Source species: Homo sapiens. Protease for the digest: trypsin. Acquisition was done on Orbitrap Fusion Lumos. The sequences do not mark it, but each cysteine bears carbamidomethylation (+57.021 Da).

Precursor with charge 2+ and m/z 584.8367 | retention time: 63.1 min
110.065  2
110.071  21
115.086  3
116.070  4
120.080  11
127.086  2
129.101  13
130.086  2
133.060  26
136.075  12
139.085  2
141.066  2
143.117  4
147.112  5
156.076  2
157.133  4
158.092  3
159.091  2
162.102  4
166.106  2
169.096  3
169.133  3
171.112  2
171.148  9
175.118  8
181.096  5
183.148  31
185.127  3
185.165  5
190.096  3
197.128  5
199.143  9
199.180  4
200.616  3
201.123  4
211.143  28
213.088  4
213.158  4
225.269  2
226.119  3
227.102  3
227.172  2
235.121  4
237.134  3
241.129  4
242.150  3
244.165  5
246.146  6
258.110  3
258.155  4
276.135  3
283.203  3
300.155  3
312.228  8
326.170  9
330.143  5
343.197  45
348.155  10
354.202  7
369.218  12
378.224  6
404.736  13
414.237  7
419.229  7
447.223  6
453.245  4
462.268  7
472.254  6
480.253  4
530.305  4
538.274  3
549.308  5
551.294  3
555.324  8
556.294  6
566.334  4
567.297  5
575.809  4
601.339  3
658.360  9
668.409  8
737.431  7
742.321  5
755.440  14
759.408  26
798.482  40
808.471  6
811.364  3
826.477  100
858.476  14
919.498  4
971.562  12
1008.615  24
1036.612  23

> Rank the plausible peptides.
TRPSLLSAPIN
Probability correct: 0.99
Lower-ranked matches: none

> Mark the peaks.
* 826.477 = b_8
* 343.197 = y_3
* 798.482 = a_8
* 133.060 = y_1
* 1008.615 = a_10
* 1036.612 = b_10
* 755.440 = b_7
* 404.736 = b_8-H2O++
* 369.218 = b_7-H2O++
* 326.170 = y_3-NH3
* 555.324 = b_5
* 668.409 = b_6
* 462.268 = b_9++
* 737.431 = b_7-H2O
* 414.237 = y_4
* 246.146 = y_2
* 378.224 = b_7++
* 808.471 = b_8-H2O
* 241.129 = b_2-NH3
* 258.155 = b_2

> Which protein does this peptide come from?
Lysosomal amino acid transporter 1 homolog (SLC66A1, Q6ZP29), residues 123 to 133.

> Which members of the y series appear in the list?
y1, y2, y3 and y4.